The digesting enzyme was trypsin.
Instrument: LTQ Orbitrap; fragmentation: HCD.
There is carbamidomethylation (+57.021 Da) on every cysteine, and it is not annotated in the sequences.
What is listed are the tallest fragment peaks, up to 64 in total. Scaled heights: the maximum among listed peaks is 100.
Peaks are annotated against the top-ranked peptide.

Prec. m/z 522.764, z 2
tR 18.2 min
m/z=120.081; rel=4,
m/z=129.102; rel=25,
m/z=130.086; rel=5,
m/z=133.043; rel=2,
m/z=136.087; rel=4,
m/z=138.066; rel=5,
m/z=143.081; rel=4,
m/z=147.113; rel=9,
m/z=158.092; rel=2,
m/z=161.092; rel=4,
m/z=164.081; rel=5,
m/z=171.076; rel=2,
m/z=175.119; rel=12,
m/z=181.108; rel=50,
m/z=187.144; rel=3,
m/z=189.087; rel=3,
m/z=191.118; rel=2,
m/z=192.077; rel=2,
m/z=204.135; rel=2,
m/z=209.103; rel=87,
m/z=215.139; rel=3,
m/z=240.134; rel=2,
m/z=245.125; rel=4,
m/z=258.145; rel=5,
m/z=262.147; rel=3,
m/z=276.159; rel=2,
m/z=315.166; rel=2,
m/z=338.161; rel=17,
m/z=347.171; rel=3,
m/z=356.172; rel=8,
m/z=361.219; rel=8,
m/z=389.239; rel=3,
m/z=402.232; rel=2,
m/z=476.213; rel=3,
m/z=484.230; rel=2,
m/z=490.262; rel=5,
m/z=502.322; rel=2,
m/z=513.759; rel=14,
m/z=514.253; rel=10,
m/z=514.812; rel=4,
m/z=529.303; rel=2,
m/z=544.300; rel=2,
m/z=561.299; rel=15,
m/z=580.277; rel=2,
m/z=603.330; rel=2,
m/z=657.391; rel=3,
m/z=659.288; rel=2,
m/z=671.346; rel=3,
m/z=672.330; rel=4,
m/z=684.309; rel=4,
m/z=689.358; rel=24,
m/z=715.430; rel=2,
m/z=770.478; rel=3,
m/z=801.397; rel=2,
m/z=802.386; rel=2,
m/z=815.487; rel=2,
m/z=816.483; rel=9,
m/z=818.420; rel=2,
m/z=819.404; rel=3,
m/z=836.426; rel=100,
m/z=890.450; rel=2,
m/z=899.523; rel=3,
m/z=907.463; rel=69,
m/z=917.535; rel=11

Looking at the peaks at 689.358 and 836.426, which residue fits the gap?
Here the gap is 147.068, a match for phenylalanine (F) with its residue mass of 147.068.

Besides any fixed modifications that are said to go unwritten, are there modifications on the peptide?
The answer is no.

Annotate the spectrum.
175.119 is y1 +R, 361.219 is y3 +VS, 490.262 is y4 +E, 561.299 is y5 +A, 689.358 is y6 +Q, 836.426 is y7 +F, 907.463 is y8 +A, 209.103 is b2 +HA, 356.172 is b3 +F, 484.230 is b4 +Q, 684.309 is b6 +AE, 158.092 is y1-17, 245.125 is y2-17, 671.346 is y6-18, 672.330 is y6-17, 818.420 is y7-18, 819.404 is y7-17, 338.161 is b3-18, 181.108 is a2, 513.759 is p-18^2, 514.253 is p-17^2, 347.171 is int(AFQ), 476.213 is int(FQAE), 120.081 is imm. F

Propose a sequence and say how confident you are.
HAFQAEVSR
Match probability: 0.99

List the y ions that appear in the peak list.
y1, y3, y4, y5, y6, y7 and y8.

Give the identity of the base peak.
Peak at m/z 836.426, assigned y7: the last 7 residues (FQAEVSR), charge 1+.

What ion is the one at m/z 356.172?
The peak at m/z 356.172 is the ion b3, which here means the first 3 residues (HAF), charge 1+.